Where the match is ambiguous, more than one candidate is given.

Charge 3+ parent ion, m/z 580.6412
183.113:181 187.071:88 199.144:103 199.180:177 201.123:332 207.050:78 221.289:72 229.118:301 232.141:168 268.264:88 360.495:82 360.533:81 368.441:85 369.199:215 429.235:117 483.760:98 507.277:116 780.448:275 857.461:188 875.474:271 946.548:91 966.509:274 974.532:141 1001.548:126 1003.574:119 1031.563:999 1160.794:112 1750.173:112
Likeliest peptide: EVIIDGFGEGLQLHGR
P(correct): 90%
Close rivals: none
Modified residues: none
Bond coverage: 5 of 15
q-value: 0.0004
Protein's organism: Chlorobaculum tepidum
Measured neutral mass: 1738.902 Da
Residues the ladder does not order: E1-V2, I3-F7, G8-E9, G10-L13, G15-R16
Peaks accounted for: 201.123 = a2, 229.118 = b2, 232.141 = y2, 369.199 = y3, 483.760 = y9++, 780.448 = y7, 966.509 = y9

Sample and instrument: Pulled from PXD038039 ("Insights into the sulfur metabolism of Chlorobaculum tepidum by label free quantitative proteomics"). Species sampled: Chlorobaculum tepidum TLS. Recorded for this sample: material: whole cell lysate; time: 40 hours post incubation. Proteins were subjected to digestion with trypsin. Fragmentation was carried out by HCD.